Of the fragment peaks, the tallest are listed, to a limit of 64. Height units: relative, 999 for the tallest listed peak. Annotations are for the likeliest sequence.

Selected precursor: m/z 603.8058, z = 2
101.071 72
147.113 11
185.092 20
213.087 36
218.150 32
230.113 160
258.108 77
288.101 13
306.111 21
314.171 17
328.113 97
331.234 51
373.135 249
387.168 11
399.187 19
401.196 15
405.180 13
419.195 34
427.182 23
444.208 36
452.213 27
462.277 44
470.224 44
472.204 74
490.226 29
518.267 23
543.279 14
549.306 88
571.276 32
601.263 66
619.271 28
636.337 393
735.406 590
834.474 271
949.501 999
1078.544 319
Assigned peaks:
147.113 → y1 +K
218.150 → y2 +A
331.234 → y3 +L
462.277 → y4 +M
549.306 → y5 +S
636.337 → y6 +S
735.406 → y7 +V
834.474 → y8 +V
949.501 → y9 +D
1078.544 → y10 +E
258.108 → b2 +(cam)-AE
373.135 → b3 +D
472.204 → b4 +V
571.276 → b5 +V
101.071 → a1
230.113 → a2
444.208 → a4
543.279 → a5
288.101 → internal-SSM-H2O
306.111 → internal-SSM
314.171 → internal-DVV
405.180 → internal-VSSM
419.195 → internal-SSML
Possible sequences:
1. (cam)-AEDVVSSMLAK, 0.70
2. AE(cam)DVVSSMLAK, 0.10
The doubt is over which residue is modified.
Neutral mass: 1205.597 Da

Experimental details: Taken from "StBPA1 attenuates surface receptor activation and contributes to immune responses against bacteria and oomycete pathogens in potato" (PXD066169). Derived from Solanum tuberosum. Sample conditions: material: recombinant protein (GST-StBPA) in vitro kinase reaction; treatment: MBP-StBAK1 kinase domain. Peptides were generated by digestion with trypsin. Which instrument? Q Exactive.